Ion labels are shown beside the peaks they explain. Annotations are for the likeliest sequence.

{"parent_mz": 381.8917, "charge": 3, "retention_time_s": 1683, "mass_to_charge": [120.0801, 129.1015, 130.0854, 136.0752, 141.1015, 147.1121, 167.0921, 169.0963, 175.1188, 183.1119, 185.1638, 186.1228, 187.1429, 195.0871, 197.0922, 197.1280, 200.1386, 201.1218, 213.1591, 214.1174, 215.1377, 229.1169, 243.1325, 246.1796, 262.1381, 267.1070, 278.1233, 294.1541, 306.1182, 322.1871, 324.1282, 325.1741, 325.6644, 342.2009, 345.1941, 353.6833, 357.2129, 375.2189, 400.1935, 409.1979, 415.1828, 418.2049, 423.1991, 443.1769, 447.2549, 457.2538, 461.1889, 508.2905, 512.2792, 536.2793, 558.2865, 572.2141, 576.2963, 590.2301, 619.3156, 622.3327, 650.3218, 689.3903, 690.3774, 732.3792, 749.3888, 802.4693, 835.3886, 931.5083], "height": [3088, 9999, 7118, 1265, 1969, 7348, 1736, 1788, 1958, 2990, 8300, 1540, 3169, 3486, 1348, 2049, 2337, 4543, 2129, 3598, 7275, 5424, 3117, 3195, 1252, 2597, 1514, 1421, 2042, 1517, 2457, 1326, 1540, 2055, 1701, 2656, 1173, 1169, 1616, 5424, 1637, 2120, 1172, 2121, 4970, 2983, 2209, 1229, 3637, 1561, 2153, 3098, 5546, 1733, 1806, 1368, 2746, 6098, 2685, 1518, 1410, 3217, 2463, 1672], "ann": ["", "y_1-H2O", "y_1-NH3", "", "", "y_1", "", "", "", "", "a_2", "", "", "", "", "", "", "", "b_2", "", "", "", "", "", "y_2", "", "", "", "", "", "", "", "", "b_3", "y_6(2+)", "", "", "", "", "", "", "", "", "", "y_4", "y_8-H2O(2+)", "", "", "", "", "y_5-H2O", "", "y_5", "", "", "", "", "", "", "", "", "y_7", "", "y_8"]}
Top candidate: IVELLEGKDK
ID confidence: very high
Alternative assignments: none close
Molecular formula: C51H90N12O17 | Error: -1.2 ppm | Share of listed intensity explained: 33% | Backbone bonds with an ion: 7 of 9 | Protein's organism: Caenorhabditis elegans | Order not shown by the fragments: I1-V2, G7-K8

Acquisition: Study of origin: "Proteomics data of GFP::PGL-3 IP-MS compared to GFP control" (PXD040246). Source species: Caenorhabditis elegans. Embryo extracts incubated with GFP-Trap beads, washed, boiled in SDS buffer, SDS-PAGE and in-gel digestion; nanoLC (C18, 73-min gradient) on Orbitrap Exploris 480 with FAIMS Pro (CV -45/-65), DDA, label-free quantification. Experimental condition: material: embryos; treatment: heat stress (26 °C); extract: GFP-Trap immunoprecipitation. The proteins underwent trypsin digestion. For these measurements the instrument was Orbitrap Exploris 480 and fragmentation was done by HCD.